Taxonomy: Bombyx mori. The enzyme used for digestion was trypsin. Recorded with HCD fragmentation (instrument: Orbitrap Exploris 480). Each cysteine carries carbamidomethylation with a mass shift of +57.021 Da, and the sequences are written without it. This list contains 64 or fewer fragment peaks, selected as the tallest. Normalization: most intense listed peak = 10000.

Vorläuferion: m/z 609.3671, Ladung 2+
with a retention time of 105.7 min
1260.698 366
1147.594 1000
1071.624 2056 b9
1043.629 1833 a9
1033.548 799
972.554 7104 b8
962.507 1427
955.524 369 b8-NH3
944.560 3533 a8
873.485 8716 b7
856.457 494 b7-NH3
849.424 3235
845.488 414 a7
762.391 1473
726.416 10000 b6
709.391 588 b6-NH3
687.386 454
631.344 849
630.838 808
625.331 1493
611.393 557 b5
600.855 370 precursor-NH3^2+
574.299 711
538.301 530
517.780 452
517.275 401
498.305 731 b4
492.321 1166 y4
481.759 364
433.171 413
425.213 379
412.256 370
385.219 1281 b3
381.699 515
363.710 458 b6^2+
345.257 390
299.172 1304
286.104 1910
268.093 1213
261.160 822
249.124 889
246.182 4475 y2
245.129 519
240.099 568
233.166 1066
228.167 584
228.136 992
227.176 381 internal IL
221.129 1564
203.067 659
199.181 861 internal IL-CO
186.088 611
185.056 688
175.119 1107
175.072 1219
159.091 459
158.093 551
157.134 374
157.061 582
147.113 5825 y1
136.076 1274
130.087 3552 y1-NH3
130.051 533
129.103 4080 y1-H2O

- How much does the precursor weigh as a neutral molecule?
  Multiplying (m/z − 1.00728) by 2 gives a neutral mass of 1216.720 Da.

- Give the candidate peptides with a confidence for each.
  RLDILDFVVK (99%)
Probably co-isolated: DSTFLLNALSHSSYIR, charge 3, m/z 608.65; its peaks: y1 175.119, b2 203.067, y4 538.301, y5 625.331, y6 762.391, y7 849.424, y8 962.507, y9 1033.548, y10 1147.594